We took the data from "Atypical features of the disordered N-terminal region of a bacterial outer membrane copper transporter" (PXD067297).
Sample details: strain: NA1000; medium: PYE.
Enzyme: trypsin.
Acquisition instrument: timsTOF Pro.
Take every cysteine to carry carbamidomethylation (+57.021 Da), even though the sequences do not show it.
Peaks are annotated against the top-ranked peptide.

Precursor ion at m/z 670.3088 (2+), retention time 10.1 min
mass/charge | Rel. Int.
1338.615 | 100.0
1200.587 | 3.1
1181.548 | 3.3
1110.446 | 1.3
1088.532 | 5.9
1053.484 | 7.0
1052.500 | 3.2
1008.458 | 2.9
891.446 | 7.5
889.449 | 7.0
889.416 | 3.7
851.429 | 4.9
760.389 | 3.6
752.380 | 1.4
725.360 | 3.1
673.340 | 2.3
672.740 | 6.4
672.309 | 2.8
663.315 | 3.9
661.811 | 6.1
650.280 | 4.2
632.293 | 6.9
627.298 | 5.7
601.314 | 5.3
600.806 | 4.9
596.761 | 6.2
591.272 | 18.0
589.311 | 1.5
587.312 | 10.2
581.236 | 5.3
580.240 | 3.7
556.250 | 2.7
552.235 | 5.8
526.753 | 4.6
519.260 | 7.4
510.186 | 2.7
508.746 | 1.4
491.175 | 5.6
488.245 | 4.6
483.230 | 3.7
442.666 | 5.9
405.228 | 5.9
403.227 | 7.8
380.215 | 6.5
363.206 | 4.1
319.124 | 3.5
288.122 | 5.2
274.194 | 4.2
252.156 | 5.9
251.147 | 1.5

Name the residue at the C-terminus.
R (arginine).

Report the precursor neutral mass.
First m/z − 1.00728, then × 2: 1338.603 Da.

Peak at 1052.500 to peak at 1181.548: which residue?
The residue mass of glutamate (E) is 129.043, which matches the gap of 129.048.

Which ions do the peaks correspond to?
y3 403.227, y5 632.293, y6 760.389, y7 889.449, y8 1052.500, y8^2 526.753, y9 1181.548, y9^2 591.272, b3 288.122

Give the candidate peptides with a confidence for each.
SAEYEKNDEVR (confident, 99%)

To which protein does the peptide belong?
TonB-dependent outer membrane receptor ChvT (chvT, A0A0H3CCA6), residues 220 to 230.

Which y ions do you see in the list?
y3, y5, y6, y7, y8 and y9.

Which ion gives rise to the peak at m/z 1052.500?
m/z 1052.500 represents y8, namely the last 8 residues (YEKNDEVR), charge 1+.

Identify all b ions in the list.
b3.